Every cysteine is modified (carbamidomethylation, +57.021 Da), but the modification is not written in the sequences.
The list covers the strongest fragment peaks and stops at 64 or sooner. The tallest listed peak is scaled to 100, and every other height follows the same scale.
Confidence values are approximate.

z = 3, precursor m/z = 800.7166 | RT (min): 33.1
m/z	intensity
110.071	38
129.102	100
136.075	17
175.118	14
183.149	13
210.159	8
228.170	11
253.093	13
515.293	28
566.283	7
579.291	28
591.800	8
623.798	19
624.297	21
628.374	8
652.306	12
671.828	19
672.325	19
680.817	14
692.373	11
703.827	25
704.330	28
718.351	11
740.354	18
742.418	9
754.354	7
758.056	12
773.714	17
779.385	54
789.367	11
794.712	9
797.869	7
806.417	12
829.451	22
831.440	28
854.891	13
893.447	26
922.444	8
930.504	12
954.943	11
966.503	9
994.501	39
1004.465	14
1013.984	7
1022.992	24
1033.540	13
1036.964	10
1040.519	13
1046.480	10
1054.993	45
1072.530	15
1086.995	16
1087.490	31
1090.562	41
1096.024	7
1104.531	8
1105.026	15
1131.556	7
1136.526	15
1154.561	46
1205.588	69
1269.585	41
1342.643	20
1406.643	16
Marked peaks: 175.118 [y1], 579.291 [y5], 692.373 [y6], 806.417 [y7], 893.447 [y8], 1040.519 [y9], 1154.561 [y11], 1269.585 [y12], 1406.643 [y13], 703.827 [y13^2+], 1086.995 [y19^2+], 1136.526 [y20^2+], 228.170 [b2], 718.351 [b6], 831.440 [b7], 994.501 [b8], 1131.556 [b9], 566.283 [b9^2+], 623.798 [b10^2+], 652.306 [b11^2+], 680.817 [b12^2+], 754.354 [b13^2+], 797.869 [b14^2+], 854.891 [b15^2+], 515.293 [y5-CH4SO], 628.374 [y6-CH4SO], 742.418 [y7-CH4SO], 829.451 [y8-CH4SO], 1033.540 [y10-CH4SO], 1090.562 [y11-CH4SO], 1205.588 [y12-CH4SO], 1342.643 [y13-CH4SO], 671.828 [y13-CH4SO^2+], 1054.993 [y19-CH4SO^2+], 1104.531 [y20-CH4SO^2+], 210.159 [b2-H2O], 930.504 [b8-CH4SO], 966.503 [a8], 779.385 [precursor-CH4SO^3+], 794.712 [precursor-H2O^3+], 253.093 [int(HD)], 110.071 [imm H], 136.075 [imm Y], 624.297 [b10^2+ isotope], 672.325 [y13-CH4SO^2+ isotope], 704.330 [y13^2+ isotope], 1087.490 [y19^2+ isotope], 1105.026 [y20-CH4SO^2+ isotope]
Proposed peptides:
* KVTM[Oxidation]QNLYHDGGFSNIGM[Oxidation]SLR (secure)
Formula: C102H162N30O33S2
Theoretical neutral mass: 2399.1362 Da
Precursor error: -3.4 ppm
Matched intensity: 78%
Bond coverage: 14 of 20
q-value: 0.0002
Precursor neutral mass: 2399.128 Da
Order not fixed by the main ion series: T3-N6, G17-L20

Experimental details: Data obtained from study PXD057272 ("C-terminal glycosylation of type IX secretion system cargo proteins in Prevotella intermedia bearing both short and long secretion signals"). Organism of origin: Prevotella intermedia ATCC 25611 = DSM 20706. The study characterises C-terminal glycosylation and signal cleavage of type IX secretion system cargo proteins in Prevotella intermedia, which carry short or long C-terminal signal domains. Membrane and outer membrane vesicle fractions were partially deglycosylated, separated by SDS-PAGE into gel segments and analysed by LC-MS/MS; culture fluid proteins below 10 kDa were analysed to locate cleavage sites. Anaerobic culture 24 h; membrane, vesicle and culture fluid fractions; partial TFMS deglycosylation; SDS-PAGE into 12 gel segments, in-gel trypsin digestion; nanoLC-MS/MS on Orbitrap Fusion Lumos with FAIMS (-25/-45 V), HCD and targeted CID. Experimental condition: strain: ATCC 25611; medium: brain-heart infusion and tryptic soy broth with hemin, vitamin K and cysteine; time: 24 h growth. Peptides were produced with trypsin as the protease. Which instrument and fragmentation? Orbitrap Fusion Lumos and HCD.